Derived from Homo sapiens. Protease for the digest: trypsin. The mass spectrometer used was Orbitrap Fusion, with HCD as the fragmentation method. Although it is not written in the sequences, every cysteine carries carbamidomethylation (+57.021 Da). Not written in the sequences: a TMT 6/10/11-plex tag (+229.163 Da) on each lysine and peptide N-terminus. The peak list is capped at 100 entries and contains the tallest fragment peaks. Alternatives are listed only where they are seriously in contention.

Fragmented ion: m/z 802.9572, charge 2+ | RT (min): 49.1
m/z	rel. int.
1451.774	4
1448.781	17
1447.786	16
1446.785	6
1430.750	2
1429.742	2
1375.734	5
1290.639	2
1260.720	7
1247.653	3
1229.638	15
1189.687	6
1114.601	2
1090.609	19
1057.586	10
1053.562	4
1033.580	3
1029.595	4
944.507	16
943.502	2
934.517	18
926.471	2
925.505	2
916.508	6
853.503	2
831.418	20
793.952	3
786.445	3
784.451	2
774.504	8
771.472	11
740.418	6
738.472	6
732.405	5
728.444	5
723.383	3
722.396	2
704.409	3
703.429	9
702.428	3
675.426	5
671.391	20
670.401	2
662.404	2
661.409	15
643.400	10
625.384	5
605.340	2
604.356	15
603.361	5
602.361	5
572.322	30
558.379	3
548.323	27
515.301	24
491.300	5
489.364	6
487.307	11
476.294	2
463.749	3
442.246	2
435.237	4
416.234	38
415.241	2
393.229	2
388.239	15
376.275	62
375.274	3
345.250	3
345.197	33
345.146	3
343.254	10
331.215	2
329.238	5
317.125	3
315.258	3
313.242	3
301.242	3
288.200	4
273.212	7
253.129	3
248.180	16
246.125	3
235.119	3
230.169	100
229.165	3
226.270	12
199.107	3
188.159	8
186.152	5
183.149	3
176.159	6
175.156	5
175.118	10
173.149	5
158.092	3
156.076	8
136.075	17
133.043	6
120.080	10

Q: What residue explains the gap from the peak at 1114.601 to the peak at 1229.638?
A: The spacing comes out at 115.037. That corresponds to aspartate (D), residue mass 115.027.

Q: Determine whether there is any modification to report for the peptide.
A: No reportable modification.

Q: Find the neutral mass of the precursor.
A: Evaluating 2 × (m/z − 1.00728) gives 1603.900 Da.

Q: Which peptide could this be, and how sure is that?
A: DAVGVCLLGDK
Confidence: 99%
Competing matches: nothing close

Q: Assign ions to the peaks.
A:
133.043: imm. C(cam)
230.169: intact tag
317.125: internal GVC
345.197: b1
376.275: y1
388.239: a2
416.234: b2
487.307: a3
491.300: y2
515.301: b3
548.323: y3
572.322: b4
643.400: y4-H2O
661.409: y4
671.391: b5
793.952: parent-H2O++
831.418: b6
916.508: y6-H2O
934.517: y6
944.507: b7
1029.595: a8
1033.580: y7
1057.586: b8
1090.609: y8
1114.601: b9
1189.687: y9
1229.638: b10
1260.720: y10

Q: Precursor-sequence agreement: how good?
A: The calculated m/z equals 802.9577; accordingly, the error equals -0.7 ppm.

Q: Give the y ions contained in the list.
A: y1, y2, y3, y4, y6, y7, y8, y9 and y10.